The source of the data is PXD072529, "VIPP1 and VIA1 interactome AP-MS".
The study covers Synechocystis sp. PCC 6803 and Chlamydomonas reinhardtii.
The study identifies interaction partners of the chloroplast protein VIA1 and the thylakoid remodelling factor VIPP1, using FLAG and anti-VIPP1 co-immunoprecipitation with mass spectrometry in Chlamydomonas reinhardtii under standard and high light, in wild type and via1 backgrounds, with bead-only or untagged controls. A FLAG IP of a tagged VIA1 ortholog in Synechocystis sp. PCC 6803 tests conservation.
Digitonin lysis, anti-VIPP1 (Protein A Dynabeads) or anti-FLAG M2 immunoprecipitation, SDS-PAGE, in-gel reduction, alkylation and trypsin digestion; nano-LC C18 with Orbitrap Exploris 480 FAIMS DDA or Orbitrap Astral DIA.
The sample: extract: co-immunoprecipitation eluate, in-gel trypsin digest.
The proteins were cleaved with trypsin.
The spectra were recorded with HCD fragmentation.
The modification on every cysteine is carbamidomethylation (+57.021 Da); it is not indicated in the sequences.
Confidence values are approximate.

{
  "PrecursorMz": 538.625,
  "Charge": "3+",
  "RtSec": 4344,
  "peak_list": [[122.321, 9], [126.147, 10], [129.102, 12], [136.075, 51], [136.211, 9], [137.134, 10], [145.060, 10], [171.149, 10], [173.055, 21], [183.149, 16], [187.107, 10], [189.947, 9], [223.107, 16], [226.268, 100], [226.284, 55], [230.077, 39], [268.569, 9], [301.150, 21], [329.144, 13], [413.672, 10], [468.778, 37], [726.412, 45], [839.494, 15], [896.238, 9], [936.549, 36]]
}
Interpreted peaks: 726.412 [y6], 839.494 [y7 +I], 936.549 [y8 +P], 468.778 [y8^2], 173.055 [b2 +DG], 230.077 [b3 +G], 329.144 [b4 +V], 129.102 [y1-18], 145.060 [a2], 301.150 [a4], 187.107 [VS internal], 136.075 [imm. Y]
Best match: DGGVVSYPIVETIHK
Confidence: very likely, 90%
Monoisotopic mass: 1612.8461 Da
Share of listed intensity explained: 53%
Bond coverage: 6 of 14
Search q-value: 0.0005
Source protein: phosphoribosylaminoimidazole carboxylase (CHLRE_12g503300v5, A8IJJ8)
Protein's organism: Chlamydomonas reinhardtii
Observed mass: 1612.853 Da
Order not shown by the fragments: D1-G2, V5-Y7, V10-K15